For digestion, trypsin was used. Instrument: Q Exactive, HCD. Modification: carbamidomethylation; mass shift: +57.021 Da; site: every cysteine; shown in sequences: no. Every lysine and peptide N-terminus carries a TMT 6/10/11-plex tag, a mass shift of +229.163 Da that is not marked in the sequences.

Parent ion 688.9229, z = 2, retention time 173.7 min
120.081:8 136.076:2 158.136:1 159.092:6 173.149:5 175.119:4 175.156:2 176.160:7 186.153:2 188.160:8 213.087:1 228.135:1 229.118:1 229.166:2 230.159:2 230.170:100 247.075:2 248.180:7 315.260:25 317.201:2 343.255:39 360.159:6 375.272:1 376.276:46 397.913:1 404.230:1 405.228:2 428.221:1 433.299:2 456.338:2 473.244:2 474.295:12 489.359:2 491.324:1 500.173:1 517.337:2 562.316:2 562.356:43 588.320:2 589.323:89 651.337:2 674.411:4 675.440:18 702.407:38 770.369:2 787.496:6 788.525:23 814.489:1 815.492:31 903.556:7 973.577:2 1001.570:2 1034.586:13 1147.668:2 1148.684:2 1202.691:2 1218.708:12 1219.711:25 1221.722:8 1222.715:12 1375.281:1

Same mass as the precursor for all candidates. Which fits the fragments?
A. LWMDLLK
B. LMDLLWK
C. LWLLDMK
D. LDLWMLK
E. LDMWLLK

The answer is B, LMDLLWK. The b and y ion matches total 5 for A, 12 for B, 4 for C, 5 for D and 7 for E.

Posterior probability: 0.99
Fragment annotation:
159.092 W immonium
229.118 DL internal
230.170 tag ion
247.075 MD internal
315.260 a1
343.255 b1
360.159 MDL internal
376.276 y1
473.244 MDLL internal
474.295 b2
562.356 y2
589.323 b3
674.411 a4
675.440 y3
702.407 b4
787.496 a5
788.525 y4
815.492 b5
903.556 y5
973.577 a6
1001.570 b6
1034.586 y6